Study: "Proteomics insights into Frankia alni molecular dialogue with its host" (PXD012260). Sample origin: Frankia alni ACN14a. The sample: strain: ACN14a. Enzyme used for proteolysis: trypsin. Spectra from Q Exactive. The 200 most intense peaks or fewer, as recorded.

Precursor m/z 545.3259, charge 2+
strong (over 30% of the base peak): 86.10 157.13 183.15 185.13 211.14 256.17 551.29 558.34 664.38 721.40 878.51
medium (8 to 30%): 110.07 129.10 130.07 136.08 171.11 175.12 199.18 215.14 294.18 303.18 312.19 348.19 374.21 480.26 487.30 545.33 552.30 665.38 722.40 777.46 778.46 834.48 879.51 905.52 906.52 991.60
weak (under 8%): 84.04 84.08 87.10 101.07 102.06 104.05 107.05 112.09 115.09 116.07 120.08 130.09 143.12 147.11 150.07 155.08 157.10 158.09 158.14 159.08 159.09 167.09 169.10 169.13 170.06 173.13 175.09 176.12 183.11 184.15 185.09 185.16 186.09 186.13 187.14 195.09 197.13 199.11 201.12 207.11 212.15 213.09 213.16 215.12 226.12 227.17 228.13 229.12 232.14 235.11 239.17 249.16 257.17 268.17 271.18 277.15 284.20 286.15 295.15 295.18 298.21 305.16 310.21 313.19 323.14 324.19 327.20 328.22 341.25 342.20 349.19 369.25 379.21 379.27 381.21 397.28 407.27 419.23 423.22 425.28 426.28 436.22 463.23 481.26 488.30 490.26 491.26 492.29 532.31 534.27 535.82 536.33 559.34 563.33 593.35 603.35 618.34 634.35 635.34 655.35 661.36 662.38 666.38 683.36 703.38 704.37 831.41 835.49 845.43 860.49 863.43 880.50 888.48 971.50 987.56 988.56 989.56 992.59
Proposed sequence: ALALYALAAGR
Estimated confidence: secure
Calculated monoisotopic mass: 1088.6342 Da | Matched intensity: 45% | Species: Frankia alni
Peaks accounted for: y1 (175.12), y2 (232.14), y3 (303.18), y4 (374.21), y5 (487.30), y6 (558.34), y7 (721.40), y8 (834.48), y9 (905.52), b2 (185.13), b3 (256.17), b4 (369.25), b5 (532.31), b6 (603.35), y1-NH3 (158.09), y2-NH3 (215.12), y3-NH3 (286.15), y7-NH3 (704.37), a2 (157.13), a4 (341.25), internal YA-CO (207.11), internal YA (235.11), internal LY-CO (249.16), internal LY (277.15), internal LAL (298.21), internal ALAA (327.20), internal ALY (348.19), internal ALYA (419.23), imm. L/I (86.10), imm. R-NH3 (112.09), imm. Y (136.08), imm. L/I iso1 (87.10), a2 iso1 (158.14), y1 iso1 (176.12), b2 iso1 (186.13), b3 iso1 (257.17), internal ALY iso1 (349.19), y5 iso1 (488.30), y6 iso1 (559.34), y7 iso1 (722.40), y8 iso1 (835.49), y9 iso1 (906.52)